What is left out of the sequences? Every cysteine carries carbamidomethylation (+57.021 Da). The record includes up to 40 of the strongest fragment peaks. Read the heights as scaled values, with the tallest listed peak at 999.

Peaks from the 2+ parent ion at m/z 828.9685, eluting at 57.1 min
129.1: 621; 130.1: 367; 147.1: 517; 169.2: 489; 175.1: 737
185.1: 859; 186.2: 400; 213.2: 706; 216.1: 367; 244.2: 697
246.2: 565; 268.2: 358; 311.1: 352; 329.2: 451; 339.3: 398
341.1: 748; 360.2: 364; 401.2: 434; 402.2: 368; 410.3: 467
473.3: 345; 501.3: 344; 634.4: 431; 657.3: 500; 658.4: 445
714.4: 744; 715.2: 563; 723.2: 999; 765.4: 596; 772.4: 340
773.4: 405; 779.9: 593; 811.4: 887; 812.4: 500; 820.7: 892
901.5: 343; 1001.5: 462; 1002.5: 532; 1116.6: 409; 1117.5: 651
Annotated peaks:
| m/z | ion |
|---|---|
| 175.1 | y1 |
| 185.1 | a2 |
| 213.2 | b2 |
| 246.2 | y2 |
| 341.1 | b3 |
| 360.2 | y3 |
| 473.3 | y4 |
| 657.3 | y6 |
| 772.4 | y7 |
| 1001.5 | y9 |
| 1116.6 | y10 |
What it could be:
1. VIQSLDTKDALINAR 0.99
Modified residues: none
Chemical formula: C71H125N21O24
Calculated monoisotopic mass: 1655.9206 Da
Bonds covered: 10 of 14
From protein: Putative major capsid protein (SPN3US_0075, G5DEG8)
Protein's organism: Salmonella phage
Order not shown by the fragments: V1-I2, S4-L5, T7-K8, A10-L11

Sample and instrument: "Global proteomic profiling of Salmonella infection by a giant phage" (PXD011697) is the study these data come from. The sample was prepared from Salmonella phage SPN3US. Experimental condition: material: cells; medium: M9CA medium with glucose. Digestion protease: trypsin. These spectra were measured on Orbitrap Fusion Lumos. Fragment tolerance: 0.5 m/z.